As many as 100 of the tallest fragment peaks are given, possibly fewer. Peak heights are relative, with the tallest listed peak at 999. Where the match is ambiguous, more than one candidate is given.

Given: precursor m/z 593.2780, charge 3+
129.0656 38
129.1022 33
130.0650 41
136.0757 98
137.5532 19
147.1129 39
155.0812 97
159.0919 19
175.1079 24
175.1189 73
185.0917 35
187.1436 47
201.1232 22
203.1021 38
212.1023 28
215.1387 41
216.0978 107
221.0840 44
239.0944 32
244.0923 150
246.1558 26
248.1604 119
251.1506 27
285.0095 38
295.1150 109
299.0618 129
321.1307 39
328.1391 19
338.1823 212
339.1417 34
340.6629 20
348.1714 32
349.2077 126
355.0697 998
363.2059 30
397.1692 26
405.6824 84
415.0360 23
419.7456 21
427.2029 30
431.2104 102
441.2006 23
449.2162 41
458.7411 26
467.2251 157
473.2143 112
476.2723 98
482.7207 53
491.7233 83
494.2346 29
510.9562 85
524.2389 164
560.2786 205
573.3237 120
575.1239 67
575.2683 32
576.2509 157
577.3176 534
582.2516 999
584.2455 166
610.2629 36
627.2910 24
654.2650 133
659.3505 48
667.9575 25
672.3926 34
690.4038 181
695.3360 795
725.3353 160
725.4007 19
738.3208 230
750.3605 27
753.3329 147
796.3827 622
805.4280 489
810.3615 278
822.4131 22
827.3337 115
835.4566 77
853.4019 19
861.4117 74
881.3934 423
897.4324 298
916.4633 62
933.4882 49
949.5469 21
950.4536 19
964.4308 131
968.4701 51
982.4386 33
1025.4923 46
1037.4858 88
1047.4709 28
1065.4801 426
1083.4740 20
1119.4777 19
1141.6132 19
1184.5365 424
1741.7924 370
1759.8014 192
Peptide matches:
1. [Carbamidomethyl]-GELHC[Carbamidomethyl]VGATTLDEYR (30%)
2. GE[Carbamidomethyl]LHC[Carbamidomethyl]VGATTLDEYR (30%)
3. GELH[Carbamidomethyl]C[Carbamidomethyl]VGATTLDEYR (10%)
Too few site-determining ions to place the modification firmly.
Measured neutral mass: 1776.812 Da
Fragment ions for the leading candidate:
int GA 129.0656
Y immonium 136.0757
int TT-28 175.1079
y1 175.1189
int TT-18 185.0917
int TL-28 187.1436
int TT 203.1021
int TL 215.1387
a2 216.0978
b2 244.0923
int LH 251.1506
y2 338.1823
y5^2 348.1714
b7^2 405.6824
int TTLD 431.2104
b8^2 441.2006
y7^2 449.2162
y3 467.2251
b9-18^2 482.7207
b9^2 491.7233
b4 494.2346
y4 582.2516
b5 654.2650
y5 695.3360
a6 725.3353
b6 753.3329
y6 796.3827
b7 810.3615
a8 853.4019
b8 881.3934
y7 897.4324
y8-18 950.4536
b9-18 964.4308
y8 968.4701
b9 982.4386
y9 1025.4923
b10-18 1065.4801

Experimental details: Digestion: trypsin. Data acquired on Orbitrap Fusion Lumos. Note that fragments of known charge are reported as if singly charged.